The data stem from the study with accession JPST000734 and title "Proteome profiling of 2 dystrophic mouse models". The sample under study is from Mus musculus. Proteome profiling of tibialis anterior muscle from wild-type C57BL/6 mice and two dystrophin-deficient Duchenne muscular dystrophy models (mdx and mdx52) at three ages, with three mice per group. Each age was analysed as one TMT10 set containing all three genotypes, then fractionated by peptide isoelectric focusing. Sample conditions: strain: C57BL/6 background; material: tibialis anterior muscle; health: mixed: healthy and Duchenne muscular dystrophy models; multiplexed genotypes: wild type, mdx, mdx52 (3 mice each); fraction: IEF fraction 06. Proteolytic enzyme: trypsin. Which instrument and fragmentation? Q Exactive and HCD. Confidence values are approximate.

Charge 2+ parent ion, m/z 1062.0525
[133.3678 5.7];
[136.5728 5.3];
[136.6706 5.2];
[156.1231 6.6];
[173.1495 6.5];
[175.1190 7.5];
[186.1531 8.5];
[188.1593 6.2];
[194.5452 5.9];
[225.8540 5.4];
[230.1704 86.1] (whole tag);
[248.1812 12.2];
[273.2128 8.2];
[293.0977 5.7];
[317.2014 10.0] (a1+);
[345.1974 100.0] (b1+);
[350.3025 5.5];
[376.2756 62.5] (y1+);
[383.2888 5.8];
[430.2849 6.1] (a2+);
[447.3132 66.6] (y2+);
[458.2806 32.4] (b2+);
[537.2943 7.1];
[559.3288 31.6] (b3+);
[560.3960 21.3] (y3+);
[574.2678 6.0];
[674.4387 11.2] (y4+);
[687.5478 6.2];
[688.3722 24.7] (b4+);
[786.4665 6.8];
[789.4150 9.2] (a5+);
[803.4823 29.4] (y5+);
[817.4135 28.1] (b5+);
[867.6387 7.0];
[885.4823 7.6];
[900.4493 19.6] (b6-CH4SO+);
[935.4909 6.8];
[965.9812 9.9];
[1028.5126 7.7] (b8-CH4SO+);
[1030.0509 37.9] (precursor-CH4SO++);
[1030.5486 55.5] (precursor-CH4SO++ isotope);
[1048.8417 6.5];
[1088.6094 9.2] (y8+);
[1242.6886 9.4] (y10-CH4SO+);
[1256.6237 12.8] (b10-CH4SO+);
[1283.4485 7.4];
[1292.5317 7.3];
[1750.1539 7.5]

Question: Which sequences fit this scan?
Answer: (+229.16)-N(+0.98)LTEEM(+15.99)AGLDENIAK(+229.16)
Conf.: 0.99
Alternative assignments: none